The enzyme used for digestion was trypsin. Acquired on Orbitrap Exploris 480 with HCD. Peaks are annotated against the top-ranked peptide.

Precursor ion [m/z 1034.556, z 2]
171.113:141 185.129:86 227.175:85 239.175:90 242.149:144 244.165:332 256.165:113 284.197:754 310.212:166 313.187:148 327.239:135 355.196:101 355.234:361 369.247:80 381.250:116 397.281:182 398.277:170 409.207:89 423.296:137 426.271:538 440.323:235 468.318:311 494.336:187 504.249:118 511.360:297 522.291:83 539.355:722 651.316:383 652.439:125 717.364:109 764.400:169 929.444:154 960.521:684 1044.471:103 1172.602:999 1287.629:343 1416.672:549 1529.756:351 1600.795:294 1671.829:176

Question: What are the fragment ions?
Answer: 244.165 [y2] | 504.249 [y4] | 651.316 [y5] | 764.400 [y6] | 960.521 [y8] | 1172.602 [y10] | 1287.629 [y11] | 1416.672 [y12] | 1529.756 [y13] | 1600.795 [y14] | 1671.829 [y15] | 171.113 [b2] | 284.197 [b3] | 397.281 [b4] | 468.318 [b5] | 539.355 [b6] | 652.439 [b7] | 355.196 [y3-18] | 440.323 [a5] | 511.360 [a6] | 185.129 [int LA] | 227.175 [int LL] | 256.165 [int LAA] | 310.212 [int PVI] | 369.247 [int LLAA] | 409.207 [int PDPV] | 522.291 [int PDPVI] | 717.364 [int PVIFME]

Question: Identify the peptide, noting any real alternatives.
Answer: GLLLAAIEDPDPVIFMEPK
Assignment confidence: 99%
Not ruled out: n/a